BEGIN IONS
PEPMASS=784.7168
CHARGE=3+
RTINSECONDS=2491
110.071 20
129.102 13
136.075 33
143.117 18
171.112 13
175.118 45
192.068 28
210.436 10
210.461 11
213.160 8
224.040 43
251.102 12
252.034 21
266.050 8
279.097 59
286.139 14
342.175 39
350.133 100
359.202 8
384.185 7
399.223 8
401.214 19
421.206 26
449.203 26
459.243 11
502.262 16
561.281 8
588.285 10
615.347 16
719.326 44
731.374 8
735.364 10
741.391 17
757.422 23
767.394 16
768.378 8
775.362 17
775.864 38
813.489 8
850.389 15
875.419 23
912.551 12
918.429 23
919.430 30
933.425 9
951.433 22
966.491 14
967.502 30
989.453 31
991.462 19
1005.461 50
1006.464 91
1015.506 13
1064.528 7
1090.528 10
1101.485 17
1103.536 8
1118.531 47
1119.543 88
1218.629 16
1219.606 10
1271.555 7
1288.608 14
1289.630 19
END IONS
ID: KGYATDVDTIGIENGVMEFHR
Reliability: 99%
Other candidates: n/a
Modified residues: none
Elemental formula: C102H158N28O34S
Residues whose order the peaks leave open: K1-V7, I12-E13, G15-V16, F19-H20
Assigned peaks: 175.118 y1 | 459.243 y3 | 588.285 y4 | 719.326 y5 | 875.419 y7 | 989.453 y8 | 1288.608 y11 | 735.364 b7 | 850.389 b8 | 951.433 b9 | 1064.528 b10 | 561.281 b11²⁺ | 286.139 y4-NH3²⁺ | 1101.485 y9-NH3 | 933.425 b9-H2O | 1103.536 b11-H2O | 110.071 Imm-H | 136.075 Imm-Y
Looks chimeric with: YDAVISGMDITPER, 2+, precursor 783.88. Ions: 279.097 b2 | 350.133 b3 | 401.214 y3 | 449.203 b4 | 502.262 y4 | 615.347 y5 | 918.429 y8 | 1005.461 y9

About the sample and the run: Digested with trypsin. The instrument was Q Exactive HF.